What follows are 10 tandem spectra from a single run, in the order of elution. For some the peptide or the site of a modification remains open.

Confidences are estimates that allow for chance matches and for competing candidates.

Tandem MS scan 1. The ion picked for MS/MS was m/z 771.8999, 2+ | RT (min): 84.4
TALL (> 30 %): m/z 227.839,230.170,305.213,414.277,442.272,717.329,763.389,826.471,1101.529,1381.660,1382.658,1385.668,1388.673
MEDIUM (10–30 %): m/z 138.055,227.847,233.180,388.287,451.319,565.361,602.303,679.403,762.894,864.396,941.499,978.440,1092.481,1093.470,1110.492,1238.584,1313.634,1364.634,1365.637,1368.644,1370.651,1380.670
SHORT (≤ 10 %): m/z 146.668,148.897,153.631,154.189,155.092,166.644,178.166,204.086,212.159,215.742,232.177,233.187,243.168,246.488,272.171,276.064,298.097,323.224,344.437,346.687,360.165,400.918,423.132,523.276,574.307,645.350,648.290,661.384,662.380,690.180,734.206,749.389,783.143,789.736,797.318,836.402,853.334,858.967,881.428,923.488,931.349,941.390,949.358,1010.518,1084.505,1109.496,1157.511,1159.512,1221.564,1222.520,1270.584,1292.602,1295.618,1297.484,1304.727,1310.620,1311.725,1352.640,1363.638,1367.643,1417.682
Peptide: (+304.21)-HC(+57.02)DFNNK(+304.21)
Probability correct: 99%
Monoisotopic mass: 1541.7906 Da
Source protein: Zinc finger protein 462 (ZNF462, Q96JM2)
Identified fragments:
305.213 intact tag
414.277 a1
423.132 internal C(+57.02)DF
442.272 b1
451.319 y1
565.361 y2
574.307 a2
602.303 b2
662.380 y3-NH3
679.403 y3
717.329 b3
762.894 p-H2O 2+
763.389 p-NH3 2+
826.471 y4
836.402 a4
864.396 b4
923.488 y5-H2O
941.499 y5
978.440 b5
1084.505 y6-NH3
1092.481 b6
1101.529 y6

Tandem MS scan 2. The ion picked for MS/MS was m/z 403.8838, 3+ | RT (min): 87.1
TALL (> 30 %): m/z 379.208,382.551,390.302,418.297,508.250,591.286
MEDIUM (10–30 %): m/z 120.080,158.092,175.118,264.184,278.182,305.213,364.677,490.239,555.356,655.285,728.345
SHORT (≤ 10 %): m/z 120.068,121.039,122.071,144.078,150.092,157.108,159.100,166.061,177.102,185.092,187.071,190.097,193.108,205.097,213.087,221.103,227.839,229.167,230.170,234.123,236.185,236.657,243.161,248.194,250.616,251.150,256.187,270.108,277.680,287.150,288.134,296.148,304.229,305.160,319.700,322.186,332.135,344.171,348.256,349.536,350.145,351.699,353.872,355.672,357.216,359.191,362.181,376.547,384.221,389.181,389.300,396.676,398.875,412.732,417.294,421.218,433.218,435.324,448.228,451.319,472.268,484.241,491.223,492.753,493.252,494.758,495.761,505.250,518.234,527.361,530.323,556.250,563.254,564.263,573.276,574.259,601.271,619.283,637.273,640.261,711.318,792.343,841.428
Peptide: (+304.21)-LHM(+15.99)EGFR
Probability correct: 99%
Monoisotopic mass: 1208.6297 Da
Source protein: Protein lin-28 homolog A (LIN28A, Q9H9Z2)
Identified fragments:
120.080 immonium F
157.108 y1-H2O
158.092 y1-NH3
175.118 y1
177.102 internal GF-CO
187.071 internal EG
205.097 internal GF
278.182 b2 2+
305.160 y2-NH3
305.213 intact tag
322.186 y2
351.699 b3 2+
362.181 y3-NH3
364.677 y6-CH4SO 2+
379.208 y3
382.551 p-CH4SO 3+
390.302 a1
396.676 y6 2+
418.297 b1
490.239 y4-H2O
491.223 y4-NH3
508.250 y4
527.361 a2
555.356 b2
591.286 y5-CH4SO
637.273 y5-H2O
655.285 y5
728.345 y6-CH4SO
792.343 y6

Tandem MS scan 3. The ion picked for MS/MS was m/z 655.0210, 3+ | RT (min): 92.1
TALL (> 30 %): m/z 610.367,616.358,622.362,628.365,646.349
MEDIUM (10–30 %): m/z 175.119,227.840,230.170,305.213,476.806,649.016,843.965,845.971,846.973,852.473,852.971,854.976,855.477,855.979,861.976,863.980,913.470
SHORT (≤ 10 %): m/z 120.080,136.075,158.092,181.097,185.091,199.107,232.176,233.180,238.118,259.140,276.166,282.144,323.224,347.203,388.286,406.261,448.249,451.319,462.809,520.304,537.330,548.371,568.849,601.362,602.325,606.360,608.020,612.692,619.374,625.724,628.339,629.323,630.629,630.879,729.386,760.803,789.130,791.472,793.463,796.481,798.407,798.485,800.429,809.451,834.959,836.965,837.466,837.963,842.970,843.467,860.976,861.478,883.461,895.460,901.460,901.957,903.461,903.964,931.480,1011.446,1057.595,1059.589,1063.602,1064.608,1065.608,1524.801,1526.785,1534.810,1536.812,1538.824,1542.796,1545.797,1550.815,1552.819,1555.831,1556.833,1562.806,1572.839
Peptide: (+304.21)-TNK(+304.21)PST(+79.97)PTTATR
Probability correct: 98%
Monoisotopic mass: 1962.0433 Da
Source protein: Spastin (SPAST, Q9UBP0)
Identified fragments:
158.092 y1-NH3
175.119 y1
181.097 internal PT-H2O
185.091 internal PS
199.107 internal PT
259.140 y2-NH3
276.166 y2
305.213 intact tag
347.203 y3
406.261 b1
448.249 y4
476.806 b3 2+
520.304 b2
568.849 b5 2+
610.367 b6-H3PO4 2+
622.362 p-H3PO4 3+
628.339 y6-H2O
629.323 y6-NH3
646.349 y6
649.016 p-H2O 3+
729.386 y7-H3PO4
798.407 internal K(+304.21)PST(+79.97)
913.470 y9-H3PO4
1011.446 y9

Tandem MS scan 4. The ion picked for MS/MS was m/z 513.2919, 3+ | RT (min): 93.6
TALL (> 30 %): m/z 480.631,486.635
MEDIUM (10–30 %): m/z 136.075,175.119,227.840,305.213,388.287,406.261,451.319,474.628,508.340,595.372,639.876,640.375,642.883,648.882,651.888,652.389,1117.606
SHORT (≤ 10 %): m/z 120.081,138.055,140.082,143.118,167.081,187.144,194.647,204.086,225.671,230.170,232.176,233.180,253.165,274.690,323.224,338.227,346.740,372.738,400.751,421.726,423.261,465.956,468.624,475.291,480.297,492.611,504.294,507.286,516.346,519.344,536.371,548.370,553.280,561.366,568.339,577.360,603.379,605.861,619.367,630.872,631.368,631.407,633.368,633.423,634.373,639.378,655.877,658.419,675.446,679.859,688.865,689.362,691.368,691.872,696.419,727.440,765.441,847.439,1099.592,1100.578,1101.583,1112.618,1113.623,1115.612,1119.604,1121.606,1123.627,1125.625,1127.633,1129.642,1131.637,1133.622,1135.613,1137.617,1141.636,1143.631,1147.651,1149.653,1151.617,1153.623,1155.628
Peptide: (+304.21)-TLRS(+79.97)TSGK(+304.21)
Probability correct: 99%
Monoisotopic mass: 1536.8522 Da
Source protein: TBC1 domain family member 5 (TBC1D5, Q92609)
Identified fragments:
305.213 intact tag
338.227 b3 2+
372.738 b4-H3PO4 2+
406.261 b1
421.726 b4 2+
423.261 b5-H3PO4 2+
451.319 y1
480.631 p-H3PO4 3+
507.286 p-H2O 3+
508.340 y2
519.344 b2
577.360 y3-H2O
595.372 y3
658.419 b3-NH3
675.446 b3
696.419 y4
765.441 y5-H3PO4

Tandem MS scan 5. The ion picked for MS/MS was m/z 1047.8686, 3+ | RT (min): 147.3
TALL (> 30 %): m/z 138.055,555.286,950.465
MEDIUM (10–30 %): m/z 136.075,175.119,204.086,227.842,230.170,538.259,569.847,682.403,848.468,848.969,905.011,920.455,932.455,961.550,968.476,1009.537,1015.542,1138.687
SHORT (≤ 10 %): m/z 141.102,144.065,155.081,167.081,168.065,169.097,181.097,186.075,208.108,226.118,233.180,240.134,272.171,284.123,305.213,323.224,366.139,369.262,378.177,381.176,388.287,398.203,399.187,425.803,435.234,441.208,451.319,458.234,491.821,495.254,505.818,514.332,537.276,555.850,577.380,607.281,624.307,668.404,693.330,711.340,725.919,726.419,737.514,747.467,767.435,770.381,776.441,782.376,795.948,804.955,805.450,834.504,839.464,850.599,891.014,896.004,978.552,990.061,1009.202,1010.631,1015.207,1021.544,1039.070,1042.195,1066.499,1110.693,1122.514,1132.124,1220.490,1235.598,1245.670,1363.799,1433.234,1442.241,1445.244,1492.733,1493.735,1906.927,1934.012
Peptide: (+304.21)-K(+304.21)LC(+57.02)QPQSTGSLLGDPAASS(+79.97)PPGER
Probability correct: 98%
Monoisotopic mass: 3140.5823 Da
Source protein: RNA polymerase II elongation factor ELL (ELL, P55199)
Identified fragments:
141.102 internal PA-CO
155.081 internal PG
169.097 internal PA
175.119 y1
181.097 y3 2+
226.118 internal QP
240.134 internal PAA
284.123 internal DPA
305.213 intact tag
369.262 b1 2+
381.176 internal PPGE
425.803 b2 2+
441.208 y4-NH3
458.234 y4
505.818 b3 2+
537.276 y5-H2O
538.259 y5-NH3
555.286 y5
569.847 b4 2+
624.307 y6-H3PO4
682.403 b6 2+
711.340 y7-H3PO4
725.919 b7 2+
726.419 b7 2+ iso1
737.514 b1
767.435 b8-H2O 2+
776.441 b8 2+
782.376 y8-H3PO4
795.948 b9-H2O 2+
804.955 b9 2+
805.450 b9 2+ iso1
839.464 b10-H2O 2+
848.468 b10 2+
848.969 b10 2+ iso1
850.599 b2
896.004 b11-H2O 2+
905.011 b11 2+
950.465 y10-H3PO4
961.550 b12 2+
990.061 b13 2+
1010.631 b3
1015.207 p-H3PO4 3+
1015.542 p-H3PO4 3+ iso1
1039.070 b14-NH3 2+
1042.195 p-NH3 3+
1110.693 a4
1122.514 y12-H3PO4
1138.687 b4
1220.490 y12
1235.598 y13-H3PO4
1363.799 b6
1492.733 y16-H3PO4
1493.735 y16-H3PO4 iso1

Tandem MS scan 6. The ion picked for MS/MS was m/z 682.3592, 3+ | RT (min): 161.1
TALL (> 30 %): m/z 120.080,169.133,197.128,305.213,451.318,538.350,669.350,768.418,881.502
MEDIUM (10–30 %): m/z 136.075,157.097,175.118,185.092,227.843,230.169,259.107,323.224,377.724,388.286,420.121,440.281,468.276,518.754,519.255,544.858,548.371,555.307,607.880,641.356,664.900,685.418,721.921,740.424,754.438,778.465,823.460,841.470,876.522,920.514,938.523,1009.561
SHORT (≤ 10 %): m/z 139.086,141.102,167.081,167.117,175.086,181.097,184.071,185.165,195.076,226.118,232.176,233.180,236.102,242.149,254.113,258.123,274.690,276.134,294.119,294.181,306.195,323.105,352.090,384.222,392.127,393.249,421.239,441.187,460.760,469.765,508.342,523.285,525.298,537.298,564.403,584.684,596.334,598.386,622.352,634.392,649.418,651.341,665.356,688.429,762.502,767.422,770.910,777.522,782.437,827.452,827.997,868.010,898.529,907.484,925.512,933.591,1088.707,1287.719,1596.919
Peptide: (+304.21)-YSNVIQPSS(+79.97)FSK(+304.21)
Probability correct: 95%
Monoisotopic mass: 2044.0528 Da
Source protein: Nucleoporin NUP42 (NUP42, O15504)
Identified fragments:
120.080 immonium F
136.075 immonium Y
157.097 internal PS-CO
167.081 internal PS-H2O
185.092 internal PS
226.118 internal QP
242.149 internal IQ
305.213 intact tag
352.090 internal PSS(+79.97)
377.724 y4-H3PO4 2+
421.239 y5-H3PO4 2+
440.281 a1
451.318 y1
468.276 b1
469.765 y6-H3PO4 2+
518.754 y6 2+
519.255 y6 2+ iso1
537.298 b2-H2O
538.350 y2
555.307 b2
641.356 a3
651.341 b3-H2O
669.350 b3
685.418 y3
740.424 a4
754.438 y4-H3PO4
768.418 b4
841.470 y5-H3PO4
881.502 b5
938.523 y6-H3PO4
1009.561 b6

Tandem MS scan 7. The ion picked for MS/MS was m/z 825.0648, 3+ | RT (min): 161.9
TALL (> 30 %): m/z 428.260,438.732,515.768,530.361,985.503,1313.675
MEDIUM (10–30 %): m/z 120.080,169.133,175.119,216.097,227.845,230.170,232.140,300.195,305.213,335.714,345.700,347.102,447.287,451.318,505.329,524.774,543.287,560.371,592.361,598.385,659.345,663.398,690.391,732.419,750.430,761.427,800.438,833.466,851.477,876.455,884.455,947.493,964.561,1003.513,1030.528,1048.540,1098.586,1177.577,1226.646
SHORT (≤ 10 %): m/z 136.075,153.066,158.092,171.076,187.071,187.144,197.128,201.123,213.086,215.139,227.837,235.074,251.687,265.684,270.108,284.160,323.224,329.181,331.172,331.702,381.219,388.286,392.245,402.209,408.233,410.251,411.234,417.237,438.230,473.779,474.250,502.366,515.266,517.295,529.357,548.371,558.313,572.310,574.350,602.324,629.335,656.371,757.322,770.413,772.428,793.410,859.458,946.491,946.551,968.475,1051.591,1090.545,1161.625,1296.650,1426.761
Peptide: (+304.21)-SLSASTLSM(+15.99)SSGSSLGSLASS(+79.97)R
Probability correct: 50%
Other candidates: (+304.21)-SLSASTLSM(+15.99)SSGSSLGSLAS(+79.97)SR (45%)
Source protein: Protein WWC2 (WWC2, Q6AWC2)
Identified fragments for the first candidate:
158.092 y1-NH3
175.119 y1
305.213 intact tag
329.181 internal GSLA
331.172 y3-H3PO4
392.245 b1
402.209 y4-H3PO4
505.329 b2
574.350 b3-H2O
592.361 b3
602.324 y6-H3PO4
659.345 y7-H3PO4
663.398 b4
732.419 b5-H2O
750.430 b5
757.322 y7
772.428 y8-H3PO4
833.466 b6-H2O
851.477 b6
859.458 y9-H3PO4
946.491 y10-H3PO4
946.551 b7-H2O
964.561 b7
1003.513 y11-H3PO4
1051.591 b8
1090.545 y12-H3PO4
1177.577 y13-H3PO4

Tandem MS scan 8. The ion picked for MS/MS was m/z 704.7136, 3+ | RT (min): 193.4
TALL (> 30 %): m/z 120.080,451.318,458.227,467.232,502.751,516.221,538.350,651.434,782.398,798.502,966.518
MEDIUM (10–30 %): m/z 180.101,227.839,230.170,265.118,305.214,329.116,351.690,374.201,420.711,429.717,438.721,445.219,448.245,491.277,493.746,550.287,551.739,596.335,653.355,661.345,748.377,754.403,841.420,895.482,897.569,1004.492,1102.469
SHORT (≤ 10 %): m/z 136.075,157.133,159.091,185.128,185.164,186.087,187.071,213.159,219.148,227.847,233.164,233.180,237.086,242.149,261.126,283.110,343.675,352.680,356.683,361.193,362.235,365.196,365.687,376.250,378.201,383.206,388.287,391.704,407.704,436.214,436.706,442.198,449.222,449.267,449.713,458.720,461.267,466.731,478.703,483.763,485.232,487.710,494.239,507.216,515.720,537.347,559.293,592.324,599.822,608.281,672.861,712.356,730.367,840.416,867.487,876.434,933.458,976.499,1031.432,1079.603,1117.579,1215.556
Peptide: (+304.21)-ADTS(+79.97)SQGALVFLSK(+304.21)
Probability correct: 65%
Other candidates: (+304.21)-ADTSS(+79.97)QGALVFLSK(+304.21) (35%)
Source protein: FMR1-interacting protein NUFIP2 (NUFIP2, Q7Z417)
Identified fragments for the first candidate:
120.080 immonium F
242.149 internal GAL
305.214 intact tag
376.250 b1
451.318 y1
491.277 b2
538.350 y2
592.324 b3
651.434 y3
661.345 b4-H3PO4
748.377 b5-H3PO4
798.502 y4
876.434 b6-H3PO4
897.569 y5
933.458 b7-H3PO4
1004.492 b8-H3PO4
1031.432 b7
1102.469 b8
1117.579 b9-H3PO4
1215.556 b9

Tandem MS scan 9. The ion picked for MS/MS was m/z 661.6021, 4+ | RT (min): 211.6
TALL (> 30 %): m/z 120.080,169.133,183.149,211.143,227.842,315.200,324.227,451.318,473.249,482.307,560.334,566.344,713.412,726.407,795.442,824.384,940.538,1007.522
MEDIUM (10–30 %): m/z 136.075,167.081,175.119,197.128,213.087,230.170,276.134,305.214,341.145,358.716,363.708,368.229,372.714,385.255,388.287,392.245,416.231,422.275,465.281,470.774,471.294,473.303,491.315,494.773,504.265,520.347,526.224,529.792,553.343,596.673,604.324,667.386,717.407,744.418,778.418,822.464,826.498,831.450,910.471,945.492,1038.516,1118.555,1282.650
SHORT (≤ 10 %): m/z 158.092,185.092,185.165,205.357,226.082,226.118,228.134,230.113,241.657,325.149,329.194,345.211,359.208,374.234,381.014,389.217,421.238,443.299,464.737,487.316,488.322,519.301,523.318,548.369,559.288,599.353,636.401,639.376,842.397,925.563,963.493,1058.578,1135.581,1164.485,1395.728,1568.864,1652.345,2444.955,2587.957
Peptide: (+304.21)-SVS(+79.97)PSPVPLLFQPDQNAPPIR
Probability correct: 99%
Monoisotopic mass: 2642.3794 Da
Identified fragments:
120.080 immonium F
158.092 y1-NH3
175.119 y1
241.657 y4 2+
305.214 intact tag
324.227 internal PLL
341.145 internal QPD
368.229 y3-NH3
385.255 y3
389.217 internal LFQ
392.245 b1
465.281 y4-NH3
471.294 internal PLLF
473.303 b2-H2O
482.307 y4
491.315 b2
504.265 y9 2+
520.347 internal PVPLL
526.224 internal PDQNA
553.343 y5
559.288 y10-H2O 2+
560.334 b3-H3PO4
599.353 internal PLLFQ
667.386 y6
744.418 b5-H3PO4
778.418 y7-NH3
795.442 y7
824.384 b5-H2O
842.397 b5
910.471 y8
940.538 b7-H3PO4
1007.522 y9
1038.516 b7
1118.555 y10-NH3
1282.650 y11
1395.728 y12

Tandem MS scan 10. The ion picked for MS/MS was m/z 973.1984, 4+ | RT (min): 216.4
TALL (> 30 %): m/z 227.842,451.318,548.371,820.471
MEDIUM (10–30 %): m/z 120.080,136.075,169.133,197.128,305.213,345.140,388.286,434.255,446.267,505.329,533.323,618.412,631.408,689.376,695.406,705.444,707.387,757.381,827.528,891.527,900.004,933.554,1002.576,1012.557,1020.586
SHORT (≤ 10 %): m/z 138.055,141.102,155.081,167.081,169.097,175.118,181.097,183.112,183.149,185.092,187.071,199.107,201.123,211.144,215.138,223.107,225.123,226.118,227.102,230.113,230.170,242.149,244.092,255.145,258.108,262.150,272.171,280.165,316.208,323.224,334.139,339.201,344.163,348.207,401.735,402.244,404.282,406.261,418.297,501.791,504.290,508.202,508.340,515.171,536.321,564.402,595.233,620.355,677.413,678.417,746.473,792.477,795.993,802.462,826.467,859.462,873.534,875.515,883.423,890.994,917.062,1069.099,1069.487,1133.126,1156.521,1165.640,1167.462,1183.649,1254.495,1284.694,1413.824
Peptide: (+304.21)-EVSSLLSYTQDLTGDGDGEDGDGS(+79.97)DTPVM(+15.99)PK(+304.21)
Probability correct: 35%
Other candidates: (+304.21)-EVSSLLSYTQDLTGDGDGEDGDGSDT(+79.97)PVM(+15.99)PK(+304.21) (30%); (+304.21)-EVSSLLSYTQDLT(+79.97)GDGDGEDGDGSDTPVM(+15.99)PK(+304.21) (25%)
Source protein: DNA (cytosine-5)-methyltransferase 3B (DNMT3B, Q9UBC3)
Identified fragments for the first candidate:
136.075 immonium Y
169.133 internal PV-CO
181.097 internal TP-H2O
183.112 internal SL-H2O
187.071 internal GE
197.128 internal PV
199.107 internal TP
201.123 internal SL
215.138 internal LT
230.113 internal TQ
244.092 internal QD
305.213 intact tag
316.208 y3-CH4SO 2+
344.163 internal PVM(+15.99)
345.140 internal TQD
348.207 y3 2+
406.261 a1
434.255 b1
446.267 y5 2+
451.318 y1
505.329 a2
508.202 internal YTQD
533.323 b2
548.371 y2
620.355 b3
631.408 y3-CH4SO
689.376 b4-H2O
695.406 y3
707.387 b4
792.477 a5
802.462 b5-H2O
820.471 b5
827.528 y5-CH4SO
891.527 y5
933.554 b6
1002.576 b7-H2O
1020.586 b7
1165.640 b8-H2O
1183.649 b8
1284.694 b9

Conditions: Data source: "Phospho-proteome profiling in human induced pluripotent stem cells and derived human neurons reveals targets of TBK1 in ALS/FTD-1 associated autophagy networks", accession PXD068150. Sample species: Homo sapiens. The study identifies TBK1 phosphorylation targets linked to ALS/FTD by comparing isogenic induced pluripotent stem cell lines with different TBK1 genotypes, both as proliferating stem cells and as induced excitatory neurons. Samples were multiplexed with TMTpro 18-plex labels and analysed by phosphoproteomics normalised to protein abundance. Proteins were cut into peptides with trypsin. The experiment used HCD for fragmentation.